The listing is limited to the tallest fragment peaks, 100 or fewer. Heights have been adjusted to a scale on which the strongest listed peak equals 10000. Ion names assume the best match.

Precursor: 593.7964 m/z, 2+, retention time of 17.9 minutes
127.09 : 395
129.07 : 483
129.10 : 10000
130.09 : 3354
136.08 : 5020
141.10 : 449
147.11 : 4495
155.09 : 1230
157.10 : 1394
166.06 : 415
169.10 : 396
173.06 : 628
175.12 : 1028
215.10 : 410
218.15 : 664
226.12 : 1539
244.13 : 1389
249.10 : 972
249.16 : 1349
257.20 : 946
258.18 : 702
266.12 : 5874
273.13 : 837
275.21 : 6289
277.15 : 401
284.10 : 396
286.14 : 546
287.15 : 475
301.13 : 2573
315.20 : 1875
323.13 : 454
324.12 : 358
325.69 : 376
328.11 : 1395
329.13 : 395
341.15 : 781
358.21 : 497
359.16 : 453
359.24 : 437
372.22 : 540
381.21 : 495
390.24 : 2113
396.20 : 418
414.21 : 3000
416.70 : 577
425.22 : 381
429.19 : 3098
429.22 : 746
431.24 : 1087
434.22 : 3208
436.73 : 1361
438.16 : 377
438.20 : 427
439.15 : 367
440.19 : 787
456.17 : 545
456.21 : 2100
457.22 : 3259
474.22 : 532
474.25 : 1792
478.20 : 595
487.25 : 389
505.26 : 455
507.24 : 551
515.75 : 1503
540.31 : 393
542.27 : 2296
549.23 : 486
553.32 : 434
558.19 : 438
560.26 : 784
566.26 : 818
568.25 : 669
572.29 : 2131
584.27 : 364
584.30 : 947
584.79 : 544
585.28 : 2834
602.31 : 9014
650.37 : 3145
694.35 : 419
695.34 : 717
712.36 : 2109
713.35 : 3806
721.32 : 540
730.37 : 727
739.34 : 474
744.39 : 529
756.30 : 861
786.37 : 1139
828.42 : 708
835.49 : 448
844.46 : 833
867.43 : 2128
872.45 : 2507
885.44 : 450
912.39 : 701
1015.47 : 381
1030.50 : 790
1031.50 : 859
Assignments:
* 147.11 = y1 +K
* 275.21 = y2 +K
* 390.24 = y3 +D
* 505.26 = y4 +D
* 602.31 = y5 +P
* 730.37 = y6 +Q
* 867.43 = y7 +H
* 434.22 = y7++
* 1030.50 = y8 +Y
* 515.75 = y8++
* 157.10 = b1 +[Carbamyl]-L
* 457.22 = b3 +YH
* 585.28 = b4 +Q
* 912.39 = b7 +PDD
* 130.09 = y1-NH3
* 257.20 = y2-H2O
* 258.18 = y2-NH3
* 372.22 = y3-H2O
* 487.25 = y4-H2O
* 244.13 = y4-H2O++
* 584.30 = y5-H2O
* 712.36 = y6-H2O
* 713.35 = y6-NH3
* 425.22 = y7-H2O++
* 507.24 = y8-NH3++
* 568.25 = b4-NH3
* 129.10 = a1
* 429.22 = a3
* 584.79 = parent-H2O++
* 226.12 = int QP
* 266.12 = int HQ
* 273.13 = int YH-CO
* 301.13 = int YH
* 328.11 = int PDD
* 341.15 = int QPD
* 359.16 = int DDK
* 429.19 = int YHQ
* 456.17 = int QPDD
* 456.21 = int PDDK
* 478.20 = int HQPD
* 136.08 = Y immonium
* 1031.50 = y8 isotope
Peptide: [Carbamyl]-LYHQPDDKK (prob. 99%)
Modified residues: carbamylation on the N-terminus | Precursor mass error: +0.3 ppm | Explained intensity: 66% | Bonds covered: 8 of 8 | Precursor neutral mass: 1185.578 Da | Residues whose order the peaks leave open: none

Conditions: Taxon: Homo sapiens. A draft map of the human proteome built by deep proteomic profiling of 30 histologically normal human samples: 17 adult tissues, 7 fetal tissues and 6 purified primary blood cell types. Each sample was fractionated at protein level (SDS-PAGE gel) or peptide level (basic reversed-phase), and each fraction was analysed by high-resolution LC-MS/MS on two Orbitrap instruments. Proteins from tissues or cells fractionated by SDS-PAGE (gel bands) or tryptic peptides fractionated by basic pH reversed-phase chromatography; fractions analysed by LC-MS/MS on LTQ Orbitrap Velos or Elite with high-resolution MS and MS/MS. Experimental condition: clinical group: histologically normal; time: adult; material: CD4+ T cells; extract: basic reversed-phase peptide fractionation; method: basic reversed-phase fractionation, LTQ Orbitrap Elite; fraction: 12. Ion dissociation was performed by HCD.